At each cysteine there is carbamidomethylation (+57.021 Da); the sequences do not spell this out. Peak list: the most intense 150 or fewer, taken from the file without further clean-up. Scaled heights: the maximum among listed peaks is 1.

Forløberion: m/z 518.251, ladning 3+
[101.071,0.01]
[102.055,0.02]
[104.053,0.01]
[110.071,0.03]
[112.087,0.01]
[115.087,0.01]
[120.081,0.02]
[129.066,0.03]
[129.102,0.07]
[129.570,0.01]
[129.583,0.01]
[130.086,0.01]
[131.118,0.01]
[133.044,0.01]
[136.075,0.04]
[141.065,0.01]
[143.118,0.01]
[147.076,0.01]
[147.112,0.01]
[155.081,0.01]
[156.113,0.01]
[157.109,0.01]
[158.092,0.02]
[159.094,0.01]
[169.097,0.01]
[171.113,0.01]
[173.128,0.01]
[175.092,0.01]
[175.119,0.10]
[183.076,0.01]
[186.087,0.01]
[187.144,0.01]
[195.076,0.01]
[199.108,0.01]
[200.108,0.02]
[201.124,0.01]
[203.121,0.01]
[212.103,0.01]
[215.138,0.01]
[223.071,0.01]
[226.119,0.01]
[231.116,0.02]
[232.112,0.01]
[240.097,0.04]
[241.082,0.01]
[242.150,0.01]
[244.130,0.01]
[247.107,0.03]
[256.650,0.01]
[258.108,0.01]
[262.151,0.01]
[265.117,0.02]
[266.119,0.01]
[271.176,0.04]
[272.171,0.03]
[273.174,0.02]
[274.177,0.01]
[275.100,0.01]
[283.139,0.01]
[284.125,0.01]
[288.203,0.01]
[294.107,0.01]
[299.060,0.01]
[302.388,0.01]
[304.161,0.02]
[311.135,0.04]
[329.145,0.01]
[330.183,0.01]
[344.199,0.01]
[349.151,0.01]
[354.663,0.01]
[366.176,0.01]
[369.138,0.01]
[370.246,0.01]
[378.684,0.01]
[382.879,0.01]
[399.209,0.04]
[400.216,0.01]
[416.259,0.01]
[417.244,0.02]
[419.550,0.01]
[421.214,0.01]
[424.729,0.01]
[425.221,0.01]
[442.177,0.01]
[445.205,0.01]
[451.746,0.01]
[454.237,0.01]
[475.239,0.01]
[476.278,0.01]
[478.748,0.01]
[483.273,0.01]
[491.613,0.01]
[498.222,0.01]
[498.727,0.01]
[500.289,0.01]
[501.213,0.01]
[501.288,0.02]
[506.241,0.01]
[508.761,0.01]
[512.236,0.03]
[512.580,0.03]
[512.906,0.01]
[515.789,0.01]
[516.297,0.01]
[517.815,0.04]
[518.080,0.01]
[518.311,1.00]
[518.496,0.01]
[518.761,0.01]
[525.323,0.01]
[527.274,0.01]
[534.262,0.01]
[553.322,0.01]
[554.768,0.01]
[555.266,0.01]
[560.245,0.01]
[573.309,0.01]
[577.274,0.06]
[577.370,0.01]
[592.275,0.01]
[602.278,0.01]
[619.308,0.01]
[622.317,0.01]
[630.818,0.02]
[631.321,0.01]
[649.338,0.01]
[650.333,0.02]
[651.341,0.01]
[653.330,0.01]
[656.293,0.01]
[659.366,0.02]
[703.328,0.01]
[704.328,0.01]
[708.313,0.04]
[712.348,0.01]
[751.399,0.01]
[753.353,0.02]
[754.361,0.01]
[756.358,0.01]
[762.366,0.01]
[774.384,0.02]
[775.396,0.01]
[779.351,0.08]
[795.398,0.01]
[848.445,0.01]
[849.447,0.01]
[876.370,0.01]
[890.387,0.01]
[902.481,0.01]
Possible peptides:
- EYDDKKDFLHSR, 99%
Modified residues: none
Chemical formula: C68H101N19O23
Calculated mass: 1551.7318 Da
Matched intensity: 22%
Residues the ladder does not order: none
Peak labels: a1 at 102.055 | H immonium at 110.071 | R-NH3 immonium at 112.087 | F immonium at 120.081 | Y immonium at 136.075 | y1-H2O at 157.109 | y1-NH3 at 158.092 | y1-NH3 iso1 at 159.094 | y1 at 175.119 | y3^2 at 200.108 | y4^2 at 256.650 | y2 at 262.151 | a2 at 265.117 | a2 iso1 at 266.119 | b2-H2O at 275.100 | y5^2 at 330.183 | y3 at 399.209 | y3 iso1 at 400.216 | y7^2 at 451.746 | y11^3 at 475.239 | precursor-NH3^3 at 512.580 | precursor-NH3^3 iso1 at 512.906 | y8^2 at 515.789 | y8^2 iso1 at 516.297 | y9^2 at 573.309 | y10^2 at 630.818 | y10^2 iso1 at 631.321 | y5 at 659.366 | y11^2 at 712.348 | y6 at 774.384 | y6 iso1 at 775.396 | b6 at 779.351 | b7-H2O at 876.370 | y7 at 902.481

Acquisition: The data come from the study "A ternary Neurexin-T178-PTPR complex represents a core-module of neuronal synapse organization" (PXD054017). The study covers Mus musculus and Rattus norvegicus. Conditions of this sample: material: brain membrane fraction; treatment: none (input membranes); method: Q Exactive HF-X, HCD top25. For digestion, trypsin was used. Fragmentation used: HCD.